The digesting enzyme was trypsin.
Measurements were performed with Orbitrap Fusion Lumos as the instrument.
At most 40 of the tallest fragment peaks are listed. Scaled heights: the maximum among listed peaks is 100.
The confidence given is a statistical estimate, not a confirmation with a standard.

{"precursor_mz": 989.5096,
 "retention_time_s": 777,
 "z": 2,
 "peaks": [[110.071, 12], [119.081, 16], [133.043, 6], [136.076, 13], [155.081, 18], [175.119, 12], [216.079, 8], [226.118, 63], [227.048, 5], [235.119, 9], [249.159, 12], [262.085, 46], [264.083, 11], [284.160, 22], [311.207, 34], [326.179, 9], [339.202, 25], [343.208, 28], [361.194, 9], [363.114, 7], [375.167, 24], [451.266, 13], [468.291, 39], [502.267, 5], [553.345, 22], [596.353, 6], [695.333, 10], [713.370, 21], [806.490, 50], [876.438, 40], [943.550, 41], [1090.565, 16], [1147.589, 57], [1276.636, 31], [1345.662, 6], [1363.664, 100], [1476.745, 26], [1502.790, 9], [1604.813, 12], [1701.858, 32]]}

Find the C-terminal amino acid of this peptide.
The residue is arginine (R).

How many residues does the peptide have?
Length: 18 residues.

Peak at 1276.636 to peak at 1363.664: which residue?
The residue matching the gap of 87.028 is serine (S), residue mass 87.032.

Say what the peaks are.
133.043 C(cam) immonium | 136.076 Y immonium | 155.081 int(PG) | 175.119 y1 | 226.118 int(PGA) | 249.159 a2 | 326.179 y3-NH3 | 339.202 int(PGAI) | 343.208 y3 | 502.267 b5 | 553.345 y5 | 713.370 y6 | 876.438 y7 | 1090.565 y9 | 1147.589 y10 | 1276.636 y11 | 1345.662 y12-H2O | 1363.664 y12 | 1476.745 y13 | 1604.813 y15 | 1701.858 y16

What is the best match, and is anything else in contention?
IYPGAISEGTIYC[Carbamidomethyl]PIPAR
How sure: 99%
Apparently also in the isolation window: TC[Carbamidomethyl]LVC[Carbamidomethyl]MASFC[Carbamidomethyl]QEHLQPHFDSPAFQDHPLQPPVR, charge 4, m/z 988.21; its peaks: 262.085 b2 | 375.167 b3 | 468.291 y4 | 596.353 y5 | 806.490 y7 | 943.550 y8